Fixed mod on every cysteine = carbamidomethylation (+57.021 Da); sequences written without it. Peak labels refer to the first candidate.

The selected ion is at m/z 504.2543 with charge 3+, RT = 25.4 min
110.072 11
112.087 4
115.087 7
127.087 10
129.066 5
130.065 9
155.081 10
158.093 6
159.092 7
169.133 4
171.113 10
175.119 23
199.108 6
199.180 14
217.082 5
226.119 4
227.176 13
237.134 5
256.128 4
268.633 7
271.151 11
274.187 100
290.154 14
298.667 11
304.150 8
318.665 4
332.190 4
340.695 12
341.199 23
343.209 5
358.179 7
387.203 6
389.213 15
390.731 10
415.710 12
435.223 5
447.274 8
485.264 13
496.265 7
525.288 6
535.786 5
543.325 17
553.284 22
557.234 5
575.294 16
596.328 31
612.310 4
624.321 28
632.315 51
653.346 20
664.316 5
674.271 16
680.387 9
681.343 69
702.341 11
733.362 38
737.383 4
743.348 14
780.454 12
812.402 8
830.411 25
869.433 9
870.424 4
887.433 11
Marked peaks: 175.119 y1, 274.187 y2, 389.213 y3, 575.294 y4, 632.315 y5, 733.362 y6, 830.411 y7, 415.710 y7^2+, 887.433 y8, 271.151 b3, 496.265 b5, 553.284 b6, 624.321 b7, 681.343 b8, 158.093 y1-NH3, 358.179 y6-H2O^2+, 812.402 y7-H2O, 869.433 y8-H2O, 268.633 b6-NH3^2+, 304.150 b7-NH3^2+, 664.316 b8-NH3, 525.288 a6, 596.328 a7, 653.346 a8, 127.087 int GP-CO, 129.066 int GA, 155.081 int GP, 171.113 int PT-CO, 199.108 int PT, 226.119 int PQ, 256.128 int GPT, 557.234 int PTGWD, 112.087 R-NH3 immonium, 159.092 W immonium
Best match: GGRPQGAGPTGWDVR
Reliability: 0.99
Calculated mass: 1509.7437 Da
Bonds covered: 11 of 14
Protein match: methylmalonyl-CoA mutase (mutA, Q0RFZ7)
Location: 84-98
Protein's organism: Frankia alni
Observed mass: 1509.741 Da
Order not shown by the fragments: G1-R3, P4-Q5

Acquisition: Species sampled: Frankia alni ACN14a. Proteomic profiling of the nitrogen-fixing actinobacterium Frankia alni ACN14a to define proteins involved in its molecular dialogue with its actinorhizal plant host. Sample conditions: strain: ACN14a. The digesting enzyme was trypsin. The instrument used was Q Exactive.